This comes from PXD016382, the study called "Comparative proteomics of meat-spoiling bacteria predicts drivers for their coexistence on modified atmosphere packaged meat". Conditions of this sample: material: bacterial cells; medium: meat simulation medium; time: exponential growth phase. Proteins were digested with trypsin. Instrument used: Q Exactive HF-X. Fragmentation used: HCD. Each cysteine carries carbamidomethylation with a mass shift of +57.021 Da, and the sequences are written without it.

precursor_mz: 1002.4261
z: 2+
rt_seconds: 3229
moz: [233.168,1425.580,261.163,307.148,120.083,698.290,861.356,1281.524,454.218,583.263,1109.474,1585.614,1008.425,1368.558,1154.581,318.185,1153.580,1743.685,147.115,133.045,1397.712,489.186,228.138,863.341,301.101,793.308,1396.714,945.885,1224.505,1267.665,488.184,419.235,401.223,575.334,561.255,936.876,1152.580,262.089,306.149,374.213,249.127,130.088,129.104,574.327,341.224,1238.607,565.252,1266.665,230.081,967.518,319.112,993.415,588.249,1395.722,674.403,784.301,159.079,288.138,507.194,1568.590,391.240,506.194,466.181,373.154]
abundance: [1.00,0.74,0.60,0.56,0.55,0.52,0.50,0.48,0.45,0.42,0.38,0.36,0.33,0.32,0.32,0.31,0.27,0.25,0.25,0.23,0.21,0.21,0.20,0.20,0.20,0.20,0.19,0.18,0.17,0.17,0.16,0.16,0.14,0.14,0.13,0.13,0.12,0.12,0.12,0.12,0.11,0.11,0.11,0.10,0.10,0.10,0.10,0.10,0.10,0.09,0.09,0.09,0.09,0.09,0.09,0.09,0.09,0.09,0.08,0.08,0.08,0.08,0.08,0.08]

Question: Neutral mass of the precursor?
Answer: The expression (m/z − 1.00728) × 2 evaluates to 2002.838 Da.

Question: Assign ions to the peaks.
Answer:
- y1, 147.115
- y2, 307.148
- y3, 454.218
- y4, 583.263
- y5, 698.290
- y6, 861.356
- y7, 1008.425
- y8, 1109.474
- y9, 1224.505
- y10, 1281.524
- y11, 1368.558
- y12, 1425.580
- y13, 1585.614
- y13(2+), 793.308
- y15, 1743.685
- y16(2+), 945.885
- b2, 261.163
- b3, 318.185
- b4, 419.235
- y1-18, 129.104
- y1-17, 130.088
- y4-18, 565.252
- y13-17, 1568.590
- y13-18(2+), 784.301
- y15-18(2+), 863.341
- y16-18(2+), 936.876
- b4-18, 401.223
- b5-18, 561.255
- a2, 233.168
- a4, 391.240
- precursor-18(2+), 993.415
- internal GT, 159.079
- internal TF, 249.127
- internal TC, 262.089
- internal FGT-18, 288.138
- internal GTC-18, 301.101
- internal FGT, 306.149
- internal GTC, 319.112
- internal FGTC, 466.181
- F immonium, 120.083
- C(cam) immonium, 133.045

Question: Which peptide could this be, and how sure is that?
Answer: IFGTCGSGDTFYDEFCK (99%)

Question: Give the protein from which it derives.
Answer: Flavodoxin (MX635_03870, A0AAW8R746, Carnobacterium divergens), residues 84 to 100 (not unique: other genes encoding it, 1).